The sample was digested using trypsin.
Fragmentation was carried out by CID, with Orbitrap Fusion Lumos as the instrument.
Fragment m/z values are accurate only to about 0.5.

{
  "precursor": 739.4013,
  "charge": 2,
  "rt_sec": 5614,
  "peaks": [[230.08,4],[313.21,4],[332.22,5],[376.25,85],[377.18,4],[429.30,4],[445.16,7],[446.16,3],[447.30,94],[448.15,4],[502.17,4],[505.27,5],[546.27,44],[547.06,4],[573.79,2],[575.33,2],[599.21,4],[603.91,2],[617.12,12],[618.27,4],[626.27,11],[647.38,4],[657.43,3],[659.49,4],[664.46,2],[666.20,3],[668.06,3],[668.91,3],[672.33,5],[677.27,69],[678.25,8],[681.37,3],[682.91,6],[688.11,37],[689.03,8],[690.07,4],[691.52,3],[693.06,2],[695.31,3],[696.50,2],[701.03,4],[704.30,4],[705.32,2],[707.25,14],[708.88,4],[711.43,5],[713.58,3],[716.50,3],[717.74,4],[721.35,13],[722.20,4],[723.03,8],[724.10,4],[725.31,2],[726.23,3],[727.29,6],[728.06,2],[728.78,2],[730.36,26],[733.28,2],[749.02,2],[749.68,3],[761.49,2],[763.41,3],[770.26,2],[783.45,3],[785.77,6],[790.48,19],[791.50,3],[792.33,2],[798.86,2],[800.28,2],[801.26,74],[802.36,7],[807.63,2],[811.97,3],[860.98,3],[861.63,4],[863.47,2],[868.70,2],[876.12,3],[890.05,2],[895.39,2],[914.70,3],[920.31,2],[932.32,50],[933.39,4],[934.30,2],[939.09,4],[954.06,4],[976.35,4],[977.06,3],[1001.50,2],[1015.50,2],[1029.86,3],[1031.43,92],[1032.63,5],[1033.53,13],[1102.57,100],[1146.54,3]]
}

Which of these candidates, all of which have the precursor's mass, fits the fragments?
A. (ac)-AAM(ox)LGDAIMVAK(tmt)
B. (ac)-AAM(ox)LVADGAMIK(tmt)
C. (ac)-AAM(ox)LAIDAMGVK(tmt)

The peptide is (ac)-AAM(ox)LGDAIMVAK(tmt) (A). Matching the b and y ions to the spectrum gives 21 for A, 13 for B and 9 for C.

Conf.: 99%
Fragment matches: y_1 376.25, y_1 M+1 377.18, b_4 445.16, b_4 M+1 446.16, y_2 447.30, y_2 M+1 448.15, b_5 502.17, y_3 546.27, b_6-H2O 599.21, b_6 617.12, b_6 M+1 618.27, y_4 677.27, y_4 M+1 678.25, b_7 688.11, b_7 M+1 689.03, parent-H2O^2 730.36, y_5 790.48, y_5 M+1 791.50, b_8 801.26, b_8 M+1 802.36, b_9 932.32, b_9 M+1 933.39, y_8-H2O 1015.50, b_10 1031.43, b_10 M+1 1032.63, y_8 1033.53, b_11 1102.57, y_9 1146.54